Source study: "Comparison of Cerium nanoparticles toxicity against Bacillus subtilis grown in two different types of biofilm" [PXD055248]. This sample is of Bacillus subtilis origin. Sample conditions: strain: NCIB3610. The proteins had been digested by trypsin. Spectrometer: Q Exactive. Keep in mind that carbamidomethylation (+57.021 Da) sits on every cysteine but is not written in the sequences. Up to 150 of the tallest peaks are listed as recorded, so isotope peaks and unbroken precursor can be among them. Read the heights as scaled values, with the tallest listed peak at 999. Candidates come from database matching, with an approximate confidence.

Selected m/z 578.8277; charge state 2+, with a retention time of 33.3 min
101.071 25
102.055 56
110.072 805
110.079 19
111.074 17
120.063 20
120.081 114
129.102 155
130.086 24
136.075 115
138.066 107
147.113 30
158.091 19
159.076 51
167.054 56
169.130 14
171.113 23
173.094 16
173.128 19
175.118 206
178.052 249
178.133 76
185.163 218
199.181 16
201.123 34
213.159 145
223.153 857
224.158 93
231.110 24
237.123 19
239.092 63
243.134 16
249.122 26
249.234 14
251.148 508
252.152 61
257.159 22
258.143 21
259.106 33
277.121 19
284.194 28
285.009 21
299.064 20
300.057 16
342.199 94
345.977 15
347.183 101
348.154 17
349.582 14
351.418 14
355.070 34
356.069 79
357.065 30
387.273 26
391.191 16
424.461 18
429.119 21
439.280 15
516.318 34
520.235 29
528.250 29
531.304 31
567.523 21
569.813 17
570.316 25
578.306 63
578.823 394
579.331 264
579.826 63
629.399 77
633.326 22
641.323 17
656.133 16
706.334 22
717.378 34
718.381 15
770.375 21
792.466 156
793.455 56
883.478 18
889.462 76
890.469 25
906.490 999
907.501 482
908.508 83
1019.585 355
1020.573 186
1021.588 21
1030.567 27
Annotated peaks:
175.12 y1 +R
387.27 y3 +IV
516.32 y4 +E
629.40 y5 +L
792.47 y6 +Y
906.49 y7 +N
1019.59 y8 +I
251.15 b2 +HI
528.25 b4 +NY
770.38 b6 +LE
883.48 b7 +I
158.09 y1-NH3
257.16 y2-NH3
889.46 y7-NH3
347.18 b3-H2O
223.15 a2
569.81 p-H2O²⁺
570.32 p-NH3²⁺
578.82 p²⁺
185.16 IV-CO internal
213.16 IV internal
243.13 LE internal
342.20 EIV internal
520.24 NYLE internal
102.06 imm E
110.07 imm H
136.08 imm Y
111.07 imm H isotope
224.16 a2 isotope
252.15 b2 isotope
890.47 y7-NH3 isotope
907.50 y7 isotope
908.51 y7 2nd isotope
Best hit: HINYLEIVR (99%)
Modifications: none
Formula: C53H85N15O14
Backbone bonds with an ion: 8 of 8
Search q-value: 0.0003
Species: Bacillus subtilis
Observed mass: 1155.641 Da
Stretches of unproven order: none